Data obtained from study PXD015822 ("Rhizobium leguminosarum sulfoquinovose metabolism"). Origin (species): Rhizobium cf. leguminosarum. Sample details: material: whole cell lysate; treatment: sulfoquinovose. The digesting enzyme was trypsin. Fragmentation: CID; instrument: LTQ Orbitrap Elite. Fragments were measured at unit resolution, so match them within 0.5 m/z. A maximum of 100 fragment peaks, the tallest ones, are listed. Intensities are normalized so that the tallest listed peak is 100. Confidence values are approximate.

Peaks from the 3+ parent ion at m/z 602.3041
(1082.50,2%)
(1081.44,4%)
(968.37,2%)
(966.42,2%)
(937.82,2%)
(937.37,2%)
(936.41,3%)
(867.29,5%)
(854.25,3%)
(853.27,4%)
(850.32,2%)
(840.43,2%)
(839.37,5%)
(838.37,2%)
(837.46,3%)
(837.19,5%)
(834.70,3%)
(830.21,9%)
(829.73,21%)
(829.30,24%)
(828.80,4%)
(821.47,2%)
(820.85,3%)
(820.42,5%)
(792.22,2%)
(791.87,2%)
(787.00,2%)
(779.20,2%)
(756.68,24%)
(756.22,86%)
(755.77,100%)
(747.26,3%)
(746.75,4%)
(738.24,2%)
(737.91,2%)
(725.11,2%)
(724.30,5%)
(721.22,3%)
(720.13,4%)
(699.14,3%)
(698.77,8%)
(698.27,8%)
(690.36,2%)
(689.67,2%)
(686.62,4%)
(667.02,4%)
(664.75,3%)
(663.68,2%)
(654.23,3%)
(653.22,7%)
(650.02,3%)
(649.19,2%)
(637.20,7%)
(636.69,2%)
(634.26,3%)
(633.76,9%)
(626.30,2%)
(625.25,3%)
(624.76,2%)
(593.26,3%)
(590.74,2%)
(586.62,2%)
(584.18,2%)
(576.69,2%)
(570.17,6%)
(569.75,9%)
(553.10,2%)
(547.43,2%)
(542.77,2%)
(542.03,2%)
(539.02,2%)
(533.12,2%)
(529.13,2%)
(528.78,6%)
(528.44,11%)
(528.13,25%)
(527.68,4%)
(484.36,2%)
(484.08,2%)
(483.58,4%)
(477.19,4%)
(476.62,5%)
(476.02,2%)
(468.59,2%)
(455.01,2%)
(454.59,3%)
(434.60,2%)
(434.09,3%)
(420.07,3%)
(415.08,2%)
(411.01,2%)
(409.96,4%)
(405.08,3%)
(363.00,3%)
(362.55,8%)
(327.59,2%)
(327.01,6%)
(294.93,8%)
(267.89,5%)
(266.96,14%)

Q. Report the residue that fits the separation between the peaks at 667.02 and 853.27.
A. gap=186.25; residue=tryptophan (W); residue mass=186.08

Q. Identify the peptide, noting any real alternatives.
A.
* FFDEQWIDAPVRPGK (0.99)

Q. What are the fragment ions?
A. 755.77 is y13++, 829.30 is y14++, 266.96 is a2, 569.75 is y10++, 633.76 is y11++, 698.27 is y12++, 294.93 is b2, 653.22 is y6, 839.37 is y8, 724.30 is y7, 409.96 is b3, 1081.44 is b8, 667.02 is b5, 853.27 is b6, 654.23 is y6 M+1, 725.11 is y7 M+1, 840.43 is y8 M+1, 1082.50 is b8 M+1, 411.01 is b3 M+1

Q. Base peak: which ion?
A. For m/z 755.77, the assignment is y13++: the last 13 residues (DEQWIDAPVRPGK), charge 2+.

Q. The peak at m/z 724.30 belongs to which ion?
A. Assignment for m/z 724.30: y7, i.e. the last 7 residues (APVRPGK), charge 1+.